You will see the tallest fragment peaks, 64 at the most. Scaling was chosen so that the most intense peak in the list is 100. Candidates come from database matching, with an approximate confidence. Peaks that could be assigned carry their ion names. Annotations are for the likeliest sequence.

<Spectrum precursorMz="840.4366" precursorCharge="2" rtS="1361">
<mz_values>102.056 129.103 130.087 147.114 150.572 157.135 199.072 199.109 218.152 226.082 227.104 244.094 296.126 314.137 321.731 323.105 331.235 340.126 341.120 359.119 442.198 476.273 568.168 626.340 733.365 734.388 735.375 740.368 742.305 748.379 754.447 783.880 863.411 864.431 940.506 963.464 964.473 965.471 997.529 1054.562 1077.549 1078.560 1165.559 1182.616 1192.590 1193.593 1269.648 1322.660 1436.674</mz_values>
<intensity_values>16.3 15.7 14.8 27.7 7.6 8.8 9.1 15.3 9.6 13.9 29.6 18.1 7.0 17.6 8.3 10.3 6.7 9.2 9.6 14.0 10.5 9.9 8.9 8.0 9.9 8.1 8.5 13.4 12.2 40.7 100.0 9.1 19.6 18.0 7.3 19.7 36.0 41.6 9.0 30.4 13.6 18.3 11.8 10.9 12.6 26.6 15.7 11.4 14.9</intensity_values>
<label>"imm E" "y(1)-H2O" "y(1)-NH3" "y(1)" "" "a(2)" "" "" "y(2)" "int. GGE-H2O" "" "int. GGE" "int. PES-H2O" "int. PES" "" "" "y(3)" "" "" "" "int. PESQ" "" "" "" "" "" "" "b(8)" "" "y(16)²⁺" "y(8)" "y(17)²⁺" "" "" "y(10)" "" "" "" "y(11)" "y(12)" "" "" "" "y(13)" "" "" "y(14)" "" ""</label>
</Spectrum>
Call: LAPESQGGGEPPTGALAK - 99%
PTMs: none; Molecular formula: C72H118N20O26; Error: +3.6 ppm; Backbone bonds with an ion: 11 of 17; Source protein: Superoxide dismutase [Mn], mitochondrial (SOD2, P00447); Organism: Saccharomyces cerevisiae; Neutral mass: 1678.859 Da

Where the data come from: The sample is from Saccharomyces cerevisiae. Conditions of this sample: material: mitochondria; genotype: wild type; method: Orbitrap Exploris 480, DDA positive mode. Digestion: trypsin. Fragmentation method: HCD.